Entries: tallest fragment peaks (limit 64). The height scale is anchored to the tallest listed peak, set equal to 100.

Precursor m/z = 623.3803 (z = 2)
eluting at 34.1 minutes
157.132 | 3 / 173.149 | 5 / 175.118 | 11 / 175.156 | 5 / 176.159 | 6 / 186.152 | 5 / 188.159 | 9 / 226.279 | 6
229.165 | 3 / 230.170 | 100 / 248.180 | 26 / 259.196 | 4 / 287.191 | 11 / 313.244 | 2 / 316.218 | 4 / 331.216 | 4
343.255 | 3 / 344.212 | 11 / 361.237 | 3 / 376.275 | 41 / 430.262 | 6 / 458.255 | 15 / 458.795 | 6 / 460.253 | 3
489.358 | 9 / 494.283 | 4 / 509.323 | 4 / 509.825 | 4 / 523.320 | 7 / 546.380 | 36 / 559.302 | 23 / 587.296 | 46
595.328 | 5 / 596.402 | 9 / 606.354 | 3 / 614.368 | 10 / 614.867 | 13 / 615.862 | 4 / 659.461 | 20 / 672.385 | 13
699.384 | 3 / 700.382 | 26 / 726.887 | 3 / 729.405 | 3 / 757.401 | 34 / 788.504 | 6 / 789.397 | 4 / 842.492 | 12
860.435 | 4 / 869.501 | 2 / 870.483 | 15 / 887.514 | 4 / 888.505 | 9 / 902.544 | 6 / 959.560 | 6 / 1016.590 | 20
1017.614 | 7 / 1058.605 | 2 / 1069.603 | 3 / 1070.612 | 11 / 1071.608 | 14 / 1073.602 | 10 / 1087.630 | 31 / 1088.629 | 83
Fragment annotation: whole tag = 230.170 | a1 = 259.196 | b1 = 287.191 | a2 = 316.218 | b2 = 344.212 | y1 = 376.275 | a3 = 430.262 | b3 = 458.255 | y2 = 489.358 | y3 = 546.380 | a4 = 559.302 | b4 = 587.296 | parent-H2O++ = 614.368 | parent-NH3++ = 614.867 | y4 = 659.461 | a5 = 672.385 | b5 = 700.382 | a6 = 729.405 | b6 = 757.401 | y5 = 788.504 | a7 = 842.492 | b7 = 870.483 | y6 = 902.544 | y7 = 959.560
Likeliest peptide: [TMT6plex]-GGNELGLK[TMT6plex], probability 0.99
Modifications: a TMT 6/10/11-plex tag on the N-terminus and a TMT 6/10/11-plex tag on K8
Molecular formula: C49[13C]8H98N12[15N]2O16
Error: -2.7 ppm
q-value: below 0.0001
From protein: Leucine carboxyl methyltransferase 1 (LCMT1, Q9UIC8)
Protein positions: 323-330
Protein's organism: Homo sapiens
Observed mass: 1244.746 Da

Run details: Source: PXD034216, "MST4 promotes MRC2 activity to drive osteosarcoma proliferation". Species of origin: Homo sapiens. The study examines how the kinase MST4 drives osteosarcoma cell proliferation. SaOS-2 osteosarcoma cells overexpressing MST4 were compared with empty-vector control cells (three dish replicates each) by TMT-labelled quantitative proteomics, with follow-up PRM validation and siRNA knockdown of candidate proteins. Conditions of this sample: strain: SaOS-2; material: osteosarcoma cells; tmt mix: MST4 overexpression and empty vector control, three replicates each. Peptides were produced with trypsin as the protease. Mass spectrometer: Orbitrap Fusion. Fragmentation method: HCD.